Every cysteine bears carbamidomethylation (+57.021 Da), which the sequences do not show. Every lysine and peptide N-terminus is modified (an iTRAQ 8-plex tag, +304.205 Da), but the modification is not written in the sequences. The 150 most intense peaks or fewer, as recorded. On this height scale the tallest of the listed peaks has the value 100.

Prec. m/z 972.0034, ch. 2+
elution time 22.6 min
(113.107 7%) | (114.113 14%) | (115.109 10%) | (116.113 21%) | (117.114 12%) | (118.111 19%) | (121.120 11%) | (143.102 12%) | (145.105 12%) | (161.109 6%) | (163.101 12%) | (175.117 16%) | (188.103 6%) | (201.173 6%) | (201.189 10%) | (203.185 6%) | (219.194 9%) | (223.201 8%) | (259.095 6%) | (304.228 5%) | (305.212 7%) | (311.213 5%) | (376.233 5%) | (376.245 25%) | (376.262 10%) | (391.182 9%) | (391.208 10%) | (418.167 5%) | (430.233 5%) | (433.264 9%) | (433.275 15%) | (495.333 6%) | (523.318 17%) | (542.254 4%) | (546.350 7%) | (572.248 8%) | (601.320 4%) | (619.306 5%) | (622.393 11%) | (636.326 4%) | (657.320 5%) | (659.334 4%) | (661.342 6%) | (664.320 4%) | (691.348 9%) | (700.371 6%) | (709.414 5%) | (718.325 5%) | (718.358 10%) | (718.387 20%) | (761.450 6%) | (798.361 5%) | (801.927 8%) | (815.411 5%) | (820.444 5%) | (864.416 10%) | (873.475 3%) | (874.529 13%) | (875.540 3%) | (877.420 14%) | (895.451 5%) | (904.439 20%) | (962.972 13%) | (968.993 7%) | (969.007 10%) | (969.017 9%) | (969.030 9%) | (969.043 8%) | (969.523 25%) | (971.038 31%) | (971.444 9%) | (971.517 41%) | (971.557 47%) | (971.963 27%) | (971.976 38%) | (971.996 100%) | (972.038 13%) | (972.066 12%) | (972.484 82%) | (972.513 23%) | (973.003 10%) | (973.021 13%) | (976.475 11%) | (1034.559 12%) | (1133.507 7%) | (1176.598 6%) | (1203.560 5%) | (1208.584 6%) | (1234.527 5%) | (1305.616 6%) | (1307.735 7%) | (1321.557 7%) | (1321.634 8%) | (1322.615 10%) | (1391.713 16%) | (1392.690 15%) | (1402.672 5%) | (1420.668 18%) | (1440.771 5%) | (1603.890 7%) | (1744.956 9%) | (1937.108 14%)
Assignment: AFVSTNDADVLDTDR, 99%
Modifications: only the fixed ones
Chemical formula: C75[13C]7H131N22[15N]O31
Calculated monoisotopic mass: 1941.9587 Da
Precursor error: +17.3 ppm
Matched intensity: 23%
Bond coverage: 9 of 14
Measured neutral mass: 1941.992 Da
Marked peaks:
b1	376.25
reporter	116.11
y6	718.39
y8	904.44
reporter	118.11
y13	1420.67
b2	523.32
y1	175.12
reporter	114.11
p-H2O++	962.97
reporter	117.11
reporter	121.12
b3	622.39
reporter	115.11
reporter	113.11
y10	1133.51
intact tag	305.21
b9-NH3	1208.58
a2	495.33
y6-H2O	700.37
y13-H2O	1402.67
y5	619.31
b4	709.41

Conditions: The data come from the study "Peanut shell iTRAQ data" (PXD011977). The sample originates from Arachis hypogaea. Recorded for this sample: run type: fraction series; material: shell; extract: high-pH reversed-phase peptide fraction; itraq channels: mixed treatment conditions. Protease: trypsin. Instrument: TripleTOF 5600.